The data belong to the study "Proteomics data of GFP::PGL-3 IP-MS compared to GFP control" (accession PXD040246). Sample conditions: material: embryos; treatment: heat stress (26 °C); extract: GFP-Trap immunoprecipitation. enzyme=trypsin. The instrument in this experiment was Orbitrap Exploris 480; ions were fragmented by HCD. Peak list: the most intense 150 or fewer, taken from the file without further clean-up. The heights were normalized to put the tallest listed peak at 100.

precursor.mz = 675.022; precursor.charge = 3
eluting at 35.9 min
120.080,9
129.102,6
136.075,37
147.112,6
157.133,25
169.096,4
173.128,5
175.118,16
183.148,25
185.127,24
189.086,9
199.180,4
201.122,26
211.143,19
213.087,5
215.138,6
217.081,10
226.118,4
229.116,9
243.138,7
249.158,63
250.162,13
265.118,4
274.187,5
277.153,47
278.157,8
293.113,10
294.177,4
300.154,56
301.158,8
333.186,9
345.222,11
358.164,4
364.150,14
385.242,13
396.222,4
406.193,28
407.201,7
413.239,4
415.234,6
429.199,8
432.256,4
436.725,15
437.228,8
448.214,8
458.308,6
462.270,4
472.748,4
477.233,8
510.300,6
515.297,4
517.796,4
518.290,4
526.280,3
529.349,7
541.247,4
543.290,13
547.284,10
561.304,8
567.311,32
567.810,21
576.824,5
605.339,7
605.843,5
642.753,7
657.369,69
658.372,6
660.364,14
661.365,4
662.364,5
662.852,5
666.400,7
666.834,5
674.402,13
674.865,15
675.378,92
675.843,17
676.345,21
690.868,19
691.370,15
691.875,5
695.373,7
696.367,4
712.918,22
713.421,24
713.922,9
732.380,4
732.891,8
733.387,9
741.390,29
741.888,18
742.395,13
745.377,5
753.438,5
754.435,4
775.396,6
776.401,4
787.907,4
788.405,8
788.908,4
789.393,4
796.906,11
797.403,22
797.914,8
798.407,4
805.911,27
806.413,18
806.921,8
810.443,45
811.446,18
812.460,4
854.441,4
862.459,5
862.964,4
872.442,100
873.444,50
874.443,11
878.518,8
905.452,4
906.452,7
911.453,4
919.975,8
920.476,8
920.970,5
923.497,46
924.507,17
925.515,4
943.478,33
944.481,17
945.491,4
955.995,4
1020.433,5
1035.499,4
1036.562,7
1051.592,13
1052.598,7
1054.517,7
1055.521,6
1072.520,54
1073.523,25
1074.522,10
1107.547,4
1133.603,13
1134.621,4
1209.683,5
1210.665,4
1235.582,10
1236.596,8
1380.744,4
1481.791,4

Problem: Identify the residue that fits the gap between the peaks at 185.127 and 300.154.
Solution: The spacing comes out at 115.027. That corresponds to aspartate (D), residue mass 115.027.

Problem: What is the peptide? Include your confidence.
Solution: LADIETGNGTQLGSHALAVR
Match confidence: confident, 99%

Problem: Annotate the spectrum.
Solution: 157.133 is a2 | 175.118 is y1 | 185.127 is b2 | 274.187 is y2 | 300.154 is b3 | 301.158 is b3 M+1 | 345.222 is y3 | 385.242 is a4 | 413.239 is b4 | 429.199 is int ADIE | 458.308 is y4 | 462.270 is y9^2 | 517.796 is y10-NH3^2 | 529.349 is y5 | 576.824 is y11^2 | 605.339 is y12^2 | 605.843 is y12^2 M+1 | 662.364 is y13^2 | 666.400 is y6 | 690.868 is y14^2 | 691.370 is y14^2 M+1 | 691.875 is y14^2 M+2 | 732.380 is y15-H2O^2 | 732.891 is y15-NH3^2 | 733.387 is y15-NH3^2 M+1 | 741.390 is y15^2 | 741.888 is y15^2 M+1 | 742.395 is y15^2 M+2 | 753.438 is y7 | 754.435 is y7 M+1 | 796.906 is y16-H2O^2 | 797.403 is y16-NH3^2 | 805.911 is y16^2 | 806.413 is y16^2 M+1 | 806.921 is y16^2 M+2 | 810.443 is y8 | 811.446 is y8 M+1 | 862.459 is y17^2 | 862.964 is y17^2 M+1 | 911.453 is y18-NH3^2 | 919.975 is y18^2 | 920.476 is y18^2 M+1 | 920.970 is y18^2 M+2 | 1051.592 is y10 | 1052.598 is y10 M+1 | 1134.621 is y11-H2O | 1209.683 is y12 | 1380.744 is y14 | 1481.791 is y15

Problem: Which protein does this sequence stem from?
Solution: Mitotic checkpoint protein bub-3 (bub-3, Q9XWH0), residues 94 to 113.

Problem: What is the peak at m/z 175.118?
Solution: m/z 175.118 is due to y1, that is, the last residue (R), charge 1+.

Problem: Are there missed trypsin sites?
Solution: Count: 0.

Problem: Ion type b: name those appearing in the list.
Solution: b2, b3 and b4.